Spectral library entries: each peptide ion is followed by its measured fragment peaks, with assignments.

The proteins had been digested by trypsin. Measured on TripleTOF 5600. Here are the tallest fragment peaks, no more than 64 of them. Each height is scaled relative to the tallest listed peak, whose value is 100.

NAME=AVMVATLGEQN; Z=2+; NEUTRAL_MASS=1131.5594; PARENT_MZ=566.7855
m/z, интенсивность [%], отнесение
70.066, 15, 
72.082, 15, Imm-V
84.046, 10, Imm-E-H2O
86.098, 24, Imm-L/I
87.054, 13, Imm-N
104.055, 21, Imm-M
133.059, 50, y1+
143.115, 27, a2+
171.111, 41, b2+
187.064, 14, 
227.055, 11, 
227.074, 10, 
231.111, 11, 
242.147, 8, 
243.095, 12, 
243.110, 30, y2-H2O+
244.090, 28, y2-NH3+
244.100, 16, 
257.128, 26, 
261.119, 46, y2+
302.147, 100, b3+
315.123, 15, 
315.136, 19, 
373.204, 21, 
373.232, 8, a4+
385.181, 13, 
401.220, 45, b4+
412.144, 10, 
428.220, 14, internal-LGEQ
430.153, 9, y4-NH3+
447.163, 12, 
447.199, 10, y4+
454.228, 9, 
472.239, 13, 
498.272, 10, 
500.284, 10, 
535.243, 11, 
535.744, 12, 
543.247, 21, y5-NH3+
545.284, 10, 
555.295, 15, b6-H2O+
560.235, 11, 
560.268, 22, y5+
573.280, 10, 
573.320, 12, b6+
661.279, 9, 
661.323, 16, y6+
668.363, 9, 
668.385, 12, b7-H2O+
725.377, 8, b8-H2O+
732.325, 8, 
732.362, 10, y7+
776.413, 13, 
916.396, 10, 
1057.489, 17, 
1087.500, 52, 
1088.426, 13, 
1088.482, 24, 
1113.427, 9, 
1113.491, 10, 
1114.532, 12, 
1131.483, 14, 
1131.524, 30, 
1133.471, 10, 
$$$$
Confidence: 0.99

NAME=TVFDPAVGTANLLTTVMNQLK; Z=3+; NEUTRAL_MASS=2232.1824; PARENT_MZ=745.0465
m/z, интенсивность [%], отнесение
70.068, 22, 
72.082, 69, Imm-V
86.098, 100, Imm-L/I
104.053, 12, Imm-M
120.080, 13, Imm-F
129.104, 16, y1-H2O+
147.112, 16, y1+
173.126, 83, a2+
201.110, 22, 
201.122, 35, b2+
243.106, 11, internal-NQ
260.196, 20, y2+
263.103, 16, internal-FD
268.176, 14, 
288.145, 13, 
334.135, 11, 
344.158, 12, internal-GTAN
367.199, 14, 
431.193, 18, internal-FDPA
450.250, 13, 
457.258, 14, 
502.297, 23, y4+
516.290, 17, 
521.281, 12, 
530.268, 18, 
542.260, 12, b5-H2O+
557.262, 13, 
568.259, 15, 
587.362, 12, 
611.318, 15, 
616.317, 14, y5-NH3+
633.331, 21, y5+
633.369, 16, 
634.354, 13, 
670.307, 16, 
673.373, 14, y12++
682.361, 12, 
700.427, 16, 
706.395, 12, 
724.374, 12, 
731.381, 12, 
732.399, 24, y6+
742.369, 14, 
802.422, 15, 
815.390, 20, 
833.433, 16, 
833.471, 15, y7+
870.445, 18, b9-H2O+
886.482, 13, 
886.504, 18, 
887.458, 19, 
926.501, 12, 
934.455, 31, 
934.485, 18, 
934.506, 16, y8+
934.528, 24, 
986.513, 17, 
1004.504, 12, 
1004.557, 12, 
1047.558, 13, y9+
1073.521, 15, b11+
1130.534, 14, 
1488.702, 11, 
1488.813, 24, 
$$$$
Confidence: 0.99

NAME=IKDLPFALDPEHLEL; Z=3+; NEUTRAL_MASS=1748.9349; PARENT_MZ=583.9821
m/z, интенсивность [%], отнесение
44.053, 12, 
70.067, 20, Imm-P
86.097, 100, Imm-L/I
110.070, 8, Imm-H
120.079, 8, Imm-F
129.098, 21, 
132.095, 7, 
132.104, 10, y1+
157.133, 8, 
229.106, 13, 
229.118, 16, 
243.135, 10, y2-H2O+
251.149, 17, 
300.158, 7, internal-ALD
316.166, 13, internal-PFA
357.192, 9, 
357.216, 15, b3+
364.150, 10, 
364.167, 23, internal-PEH
380.196, 11, internal-EHL
385.208, 28, 
408.193, 13, 
429.243, 7, 
454.262, 7, internal-KDLP
470.286, 12, b4+
477.229, 11, 
477.254, 19, internal-PEHL
479.181, 9, 
511.281, 11, y4+
511.298, 12, 
544.263, 24, 
544.285, 19, internal-PFALD
544.300, 8, 
592.241, 7, 
592.278, 20, 
606.261, 14, 
606.278, 17, 
606.300, 23, 
672.364, 29, 
688.385, 8, y12-H2O++
700.356, 10, 
714.389, 9, 
714.421, 16, b6+
721.291, 15, 
737.333, 19, 
737.378, 93, 
737.386, 20, y6+
737.411, 23, 
738.362, 11, 
785.406, 17, 
785.435, 28, 
785.449, 9, 
785.460, 66, b7+
785.492, 13, 
809.953, 7, b14++
834.404, 10, y7-H2O+
852.370, 22, 
852.409, 33, y7+
852.452, 8, 
853.392, 9, 
900.470, 9, 
965.468, 12, 
965.498, 14, y8+
1036.503, 7, 
$$$$
Confidence: 0.99

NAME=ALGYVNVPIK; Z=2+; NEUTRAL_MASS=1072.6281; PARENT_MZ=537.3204
m/z, интенсивность [%], отнесение
44.053, 6, 
70.066, 3, Imm-P
86.096, 32, Imm-L/I
104.052, 4, 
129.099, 3, 
136.073, 4, Imm-Y
147.110, 4, y1+
157.131, 50, a2+
183.142, 2, 
185.127, 24, b2+
193.096, 4, internal-GY-CO
211.148, 3, internal-PI
214.115, 2, internal-VN
215.134, 8, 
221.090, 4, internal-GY
242.143, 7, 
242.157, 3, b3+
243.127, 7, 
243.142, 3, 
243.151, 2, 
260.194, 4, y2+
314.165, 4, 
320.154, 2, 
320.167, 3, internal-GYV
357.218, 4, 
357.250, 42, y3+
377.188, 2, internal-YVN
377.202, 2, 
377.224, 5, 
434.205, 6, internal-GYVN
456.305, 4, 
456.325, 3, y4+
516.245, 3, 
533.279, 4, 
570.342, 7, 
570.362, 8, y5+
570.384, 5, 
576.283, 4, 
576.317, 3, 
632.319, 3, 
632.346, 5, 
647.331, 6, 
669.368, 4, 
669.410, 12, 
669.435, 21, y6+
689.385, 4, 
689.411, 4, 
760.437, 3, 
778.356, 5, 
831.408, 3, 
831.454, 13, 
831.488, 6, 
831.505, 2, 
831.529, 3, 
832.445, 5, 
832.499, 10, y7+
889.392, 2, 
889.431, 7, 
889.456, 8, 
889.507, 100, y8+
890.472, 9, 
1012.554, 3, 
1012.609, 3, 
1074.628, 3, 
$$$$
Confidence: 0.99